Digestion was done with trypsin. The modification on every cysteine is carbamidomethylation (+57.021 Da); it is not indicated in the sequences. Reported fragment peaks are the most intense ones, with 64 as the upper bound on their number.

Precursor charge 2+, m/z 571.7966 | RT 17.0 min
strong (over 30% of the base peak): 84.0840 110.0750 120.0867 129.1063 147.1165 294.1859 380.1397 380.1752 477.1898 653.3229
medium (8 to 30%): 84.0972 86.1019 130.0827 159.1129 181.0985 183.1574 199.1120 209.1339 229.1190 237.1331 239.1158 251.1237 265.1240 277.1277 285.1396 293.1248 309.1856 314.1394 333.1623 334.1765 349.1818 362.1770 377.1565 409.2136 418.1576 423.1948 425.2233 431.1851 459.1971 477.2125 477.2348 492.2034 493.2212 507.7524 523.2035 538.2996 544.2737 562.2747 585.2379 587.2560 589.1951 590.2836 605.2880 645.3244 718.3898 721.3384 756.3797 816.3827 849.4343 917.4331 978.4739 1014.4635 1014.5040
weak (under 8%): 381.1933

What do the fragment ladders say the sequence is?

The 2+ precursor ion, m/z 571.7966, has neutral mass 1141.579 Da.

Series: y; read from: C-terminus; start: water plus a proton (19.018):
y1 147.1165: +128.0987 = K
y2 294.1859: +147.0694 = F
y3 425.2233: +131.0374 = M
y4 538.2996: +113.0763 = L/I
y5 653.3229: +115.0233 = D
y6 816.3827: +163.0598 = Y
y7 917.4331: +101.0504 = T
y8 1014.5040: +97.0709 = P
From the final y ion to the full peptide (MH+): 128.08 = K

b ladder (N-terminus first), start = proton (1.007):
b? 605.2880: +604.2807 = an unresolved gap
b? 718.3898: +113.1018 = L/I
b? 849.4343: +131.0445 = M
Delta (MH+ - H2O - last b): 275.14 = a gap that could be F + Q, or K + M(+15.99)

Peptide matched to the spectrum: KPTYDLMFK, computed mass 1141.584 Da. Caveat: nothing in these steps tells L from I.

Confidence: confident, 99%
Assigned peaks:
84.08: imm. K-NH3
147.12: y1
294.19: y2
380.14: TYD internal
653.32: y5
590.28: PTYDL internal
130.08: y1-NH3
1014.50: y8
917.43: y7
605.29: b5
362.18: PTY internal
507.75: y8^2
538.30: y4
718.39: b6
209.13: b2-NH3
978.47: b8-H2O
309.19: b3-H2O
425.22: y3
849.43: b7
816.38: y6